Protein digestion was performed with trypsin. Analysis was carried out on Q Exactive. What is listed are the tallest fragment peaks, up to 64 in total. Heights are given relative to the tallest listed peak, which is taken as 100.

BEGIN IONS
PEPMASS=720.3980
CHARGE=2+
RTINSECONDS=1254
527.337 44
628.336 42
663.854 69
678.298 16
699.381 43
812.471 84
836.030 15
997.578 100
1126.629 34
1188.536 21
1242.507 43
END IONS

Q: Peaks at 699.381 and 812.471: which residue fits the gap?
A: Taking the difference yields 113.090, in agreement with leucine or isoleucine (L/I), residue mass 113.084.

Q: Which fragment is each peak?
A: 527.34 y5, 699.38 y6 +D[Carbamidomethyl], 812.47 y7 +L, 997.58 y9 +GK, 1126.63 y10 +E, 663.85 y12++ +AE, 628.34 b6

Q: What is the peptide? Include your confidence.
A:
#1 LAEEGKLD[Carbamidomethyl]PVVGR (probable)